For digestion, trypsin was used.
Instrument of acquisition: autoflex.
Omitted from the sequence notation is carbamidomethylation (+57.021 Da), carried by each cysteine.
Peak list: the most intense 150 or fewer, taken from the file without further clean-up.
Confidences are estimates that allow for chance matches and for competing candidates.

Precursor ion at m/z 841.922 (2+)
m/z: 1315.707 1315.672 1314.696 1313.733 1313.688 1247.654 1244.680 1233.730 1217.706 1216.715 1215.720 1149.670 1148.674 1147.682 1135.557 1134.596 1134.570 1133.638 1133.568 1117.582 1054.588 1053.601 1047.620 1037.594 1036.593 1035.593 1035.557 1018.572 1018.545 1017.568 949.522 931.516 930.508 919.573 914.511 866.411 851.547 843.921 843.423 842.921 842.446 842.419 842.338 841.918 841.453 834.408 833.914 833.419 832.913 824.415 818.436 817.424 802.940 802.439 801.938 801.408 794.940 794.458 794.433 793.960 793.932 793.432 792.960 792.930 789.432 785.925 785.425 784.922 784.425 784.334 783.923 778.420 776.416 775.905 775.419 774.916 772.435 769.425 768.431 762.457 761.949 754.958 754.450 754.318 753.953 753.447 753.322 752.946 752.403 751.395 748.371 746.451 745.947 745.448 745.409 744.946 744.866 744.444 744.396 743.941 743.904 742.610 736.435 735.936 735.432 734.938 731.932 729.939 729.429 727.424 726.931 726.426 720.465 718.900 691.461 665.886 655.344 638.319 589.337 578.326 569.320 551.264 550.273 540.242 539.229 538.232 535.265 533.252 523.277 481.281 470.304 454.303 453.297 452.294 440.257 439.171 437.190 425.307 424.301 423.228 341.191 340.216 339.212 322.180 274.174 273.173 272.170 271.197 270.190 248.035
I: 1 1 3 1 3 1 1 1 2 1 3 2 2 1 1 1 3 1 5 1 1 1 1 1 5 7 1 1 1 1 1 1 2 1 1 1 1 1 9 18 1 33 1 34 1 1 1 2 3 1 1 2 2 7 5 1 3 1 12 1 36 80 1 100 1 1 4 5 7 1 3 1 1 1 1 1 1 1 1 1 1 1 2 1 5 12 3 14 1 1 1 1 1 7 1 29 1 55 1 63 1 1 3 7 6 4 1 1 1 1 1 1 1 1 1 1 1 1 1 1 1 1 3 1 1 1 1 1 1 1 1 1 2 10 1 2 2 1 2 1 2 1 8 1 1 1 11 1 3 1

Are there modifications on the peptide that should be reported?
Yes (phosphorylation on S3 and phosphorylation on S12).

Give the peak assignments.
272.17 y_2 +PR | 439.17 y_3 +S[+79.9663] | 538.23 y_4 +V | 753.32 y_6 +SQ | 866.41 y_7 +L | 1133.57 y_10 +PGL | 270.19 b_2 +RL | 437.19 b_3 +S[+79.9663] | 550.27 b_4 +L | 817.42 b_7 +PGL | 930.51 b_8 +L | 1017.57 b_9 +S | 1244.68 b_11 +QV | 341.19 y_3-H3PO4 | 440.26 y_4-H3PO4 | 655.34 y_6-H3PO4 | 768.43 y_7-H3PO4 | 1035.59 y_10-H3PO4 | 1148.67 y_11-H3PO4 | 1315.67 y_12-H3PO4 | 339.21 b_3-H3PO4 | 452.29 b_4-H3PO4 | 533.25 b_4-NH3 | 919.57 b_9-H3PO4 | 1047.62 b_10-H3PO4 | 1313.69 b_12-H3PO4 | 789.43 a_7 | 792.93 prec-H3PO4++ | 832.91 prec-H2O++ | 841.92 prec++ | 273.17 y_2 isotope | 274.17 y_2 2nd isotope | 340.22 b_3-H3PO4 isotope | 453.30 b_4-H3PO4 isotope | 454.30 b_4-H3PO4 2nd isotope | 793.43 prec-H3PO4++ isotope | 793.93 prec-H3PO4++ 2nd isotope | 794.43 prec-H3PO4++ 3rd isotope | 833.42 prec-H2O++ isotope | 833.91 prec-H2O++ 2nd isotope | 834.41 prec-H2O++ 3rd isotope | 842.42 prec++ isotope | 842.92 prec++ 2nd isotope | 843.42 prec++ 3rd isotope | 931.52 b_8 isotope | 1018.57 b_9 isotope | 1036.59 y_10-H3PO4 isotope | 1037.59 y_10-H3PO4 2nd isotope | 1134.57 y_10 isotope | 1149.67 y_11-H3PO4 isotope | 1314.70 b_12-H3PO4 isotope | 1315.71 b_12-H3PO4 2nd isotope

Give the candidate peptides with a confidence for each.
RLS[+79.9663]LPGLLSQVS[+79.9663]PR (0.98)

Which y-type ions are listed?
y2, y3, y4, y6, y7 and y10.